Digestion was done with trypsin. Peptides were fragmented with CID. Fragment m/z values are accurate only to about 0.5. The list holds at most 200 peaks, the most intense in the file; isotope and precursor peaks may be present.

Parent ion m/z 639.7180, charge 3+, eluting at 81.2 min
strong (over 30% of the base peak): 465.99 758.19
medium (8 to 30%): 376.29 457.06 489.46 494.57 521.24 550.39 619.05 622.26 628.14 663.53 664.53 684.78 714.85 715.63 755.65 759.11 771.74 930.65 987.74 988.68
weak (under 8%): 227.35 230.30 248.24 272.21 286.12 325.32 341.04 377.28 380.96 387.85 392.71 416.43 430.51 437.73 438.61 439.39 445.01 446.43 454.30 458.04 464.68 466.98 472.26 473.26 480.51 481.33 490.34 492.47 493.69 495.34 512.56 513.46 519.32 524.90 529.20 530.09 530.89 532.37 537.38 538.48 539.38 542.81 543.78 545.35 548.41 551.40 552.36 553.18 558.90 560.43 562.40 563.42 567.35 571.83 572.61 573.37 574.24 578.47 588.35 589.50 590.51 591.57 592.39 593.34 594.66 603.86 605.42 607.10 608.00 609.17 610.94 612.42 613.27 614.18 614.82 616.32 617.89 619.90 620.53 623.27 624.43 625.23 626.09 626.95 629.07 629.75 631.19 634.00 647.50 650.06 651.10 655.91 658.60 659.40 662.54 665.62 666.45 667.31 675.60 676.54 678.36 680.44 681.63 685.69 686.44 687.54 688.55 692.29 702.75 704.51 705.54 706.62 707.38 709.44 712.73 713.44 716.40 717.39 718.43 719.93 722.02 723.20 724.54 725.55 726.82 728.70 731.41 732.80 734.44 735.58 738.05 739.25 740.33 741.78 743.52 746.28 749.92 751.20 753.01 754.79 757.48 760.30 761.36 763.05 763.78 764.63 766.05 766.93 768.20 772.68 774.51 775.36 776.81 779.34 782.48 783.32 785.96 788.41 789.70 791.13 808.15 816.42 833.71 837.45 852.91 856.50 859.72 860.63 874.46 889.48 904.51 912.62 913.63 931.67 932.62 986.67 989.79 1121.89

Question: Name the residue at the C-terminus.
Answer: Lysine, K.

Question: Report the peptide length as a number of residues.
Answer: Peptide length = 15 residues.

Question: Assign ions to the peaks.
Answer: 376.29 = y1 +K(tmt), 489.46 = y2 +L, 590.51 = y3 +T, 704.51 = y4 +N, 930.65 = y6 +PE, 465.99 = y6 2+, 628.14 = y9 2+ +PVQ, 684.78 = y10 2+ +L, 550.39 = b5, 663.53 = b6 +L, 859.72 = b8 +PV, 987.74 = b9 +Q, 494.57 = b9 2+, 714.85 = b13 2+, 771.74 = b14 2+ +L, 912.62 = y6-H2O, 619.05 = y9-H2O 2+, 377.28 = y1 13C, 490.34 = y2 13C, 551.40 = b5 13C, 860.63 = b8 13C, 931.67 = y6 13C, 988.68 = b9 13C

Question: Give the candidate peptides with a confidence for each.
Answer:
  ISHLVLPVQPENTLK(tmt) | high

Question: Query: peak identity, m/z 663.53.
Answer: Peak at m/z 663.53, assigned b6: the first 6 residues (ISHLVL), charge 1+.

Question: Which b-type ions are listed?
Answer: b5, b6, b8, b9, b13 and b14.